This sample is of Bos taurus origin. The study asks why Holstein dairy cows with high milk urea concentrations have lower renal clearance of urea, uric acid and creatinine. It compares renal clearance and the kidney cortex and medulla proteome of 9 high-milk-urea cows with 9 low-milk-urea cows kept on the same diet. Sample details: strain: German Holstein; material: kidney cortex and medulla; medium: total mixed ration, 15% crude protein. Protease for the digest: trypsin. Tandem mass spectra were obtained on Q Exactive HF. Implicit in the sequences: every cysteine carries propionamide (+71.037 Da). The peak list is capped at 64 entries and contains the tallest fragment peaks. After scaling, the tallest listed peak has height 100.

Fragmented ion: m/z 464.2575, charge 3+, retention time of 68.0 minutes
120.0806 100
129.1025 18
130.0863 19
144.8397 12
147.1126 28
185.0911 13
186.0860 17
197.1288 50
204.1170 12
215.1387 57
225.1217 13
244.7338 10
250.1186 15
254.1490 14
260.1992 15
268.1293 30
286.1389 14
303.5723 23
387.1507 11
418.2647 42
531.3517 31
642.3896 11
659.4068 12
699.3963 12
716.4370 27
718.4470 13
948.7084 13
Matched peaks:
m/z 147.1126: y_1
m/z 260.1992: y_2
m/z 418.2647: y_4
m/z 531.3517: y_5
m/z 659.4068: y_6
m/z 716.4370: y_7
m/z 129.1025: y_1-H2O
m/z 130.0863: y_1-NH3
m/z 642.3896: y_6-NH3
m/z 699.3963: y_7-NH3
m/z 225.1217: b_2-H2O
m/z 215.1387: a_2
m/z 185.0911: int PS
m/z 186.0860: int GQ
m/z 268.1293: int PST-H2O
m/z 286.1389: int PST
m/z 120.0806: Imm-F
Best hit: ELPSTFGQLSALK
Est. probability: 99%
Formula: C63H103N15O20 | Explained intensity: 73% | Bond coverage: 6 of 12 | Precursor neutral mass: 1389.751 Da | Order not fixed by the main ion series: E1-F6, S10-A11